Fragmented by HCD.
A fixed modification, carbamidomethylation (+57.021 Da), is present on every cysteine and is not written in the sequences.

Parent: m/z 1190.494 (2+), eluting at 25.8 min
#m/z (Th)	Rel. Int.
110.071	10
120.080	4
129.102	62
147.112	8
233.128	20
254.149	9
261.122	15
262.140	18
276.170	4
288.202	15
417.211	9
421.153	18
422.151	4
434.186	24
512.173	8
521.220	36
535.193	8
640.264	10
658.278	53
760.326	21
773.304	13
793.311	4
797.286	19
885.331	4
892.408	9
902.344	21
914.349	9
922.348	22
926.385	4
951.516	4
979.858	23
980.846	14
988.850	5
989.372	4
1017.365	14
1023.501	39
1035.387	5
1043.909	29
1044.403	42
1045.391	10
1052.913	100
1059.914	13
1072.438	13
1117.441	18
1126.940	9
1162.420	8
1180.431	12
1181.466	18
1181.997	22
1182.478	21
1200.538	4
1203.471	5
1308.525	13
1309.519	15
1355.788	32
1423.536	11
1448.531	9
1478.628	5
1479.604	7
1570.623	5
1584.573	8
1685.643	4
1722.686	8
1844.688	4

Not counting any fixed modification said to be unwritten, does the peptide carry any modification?
None to report.

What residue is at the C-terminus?
K, lysine.

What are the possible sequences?
1. FKPYCNFDKYDEDHSGDDK - 99%

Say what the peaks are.
110.07 immonium H
120.08 immonium F
129.10 y_1-H2O
147.11 y_1
233.13 int PY-CO
261.12 int PY
262.14 y_2
276.17 b_2
421.15 int PYC
434.19 y_4
521.22 y_5
535.19 int PYCN
640.26 y_6-H2O
658.28 y_6
773.30 y_7
797.29 int PYCNFD
885.33 y_8-NH3
902.34 y_8
914.35 y_15-NH3++
1017.37 y_9
1043.91 y_17-H2O++
1044.40 y_17-NH3++
1052.91 y_17++
1059.91 b_17++
1072.44 b_8
1117.44 b_18++
1162.42 y_10-H2O
1180.43 y_10
1181.47 parent-H2O++
1182.00 parent-NH3++
1200.54 b_9
1308.53 y_11
1309.52 y_11 isotope
1423.54 y_12
1478.63 b_11
1570.62 y_13
1722.69 b_13
1844.69 y_15

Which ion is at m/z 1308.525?
The identity of the m/z 1308.525 peak is y_11: the last 11 residues (KYDEDHSGDDK), charge 1+.

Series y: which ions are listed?
y1, y2, y4, y5, y6, y7, y8, y9, y10, y11, y12, y13, y15 and y17.

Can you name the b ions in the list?
b2, b8, b9, b11, b13, b17 and b18.

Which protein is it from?
E3 ubiquitin-protein ligase UBR4 (UBR4, Q5T4S7), residues 4638 to 4656.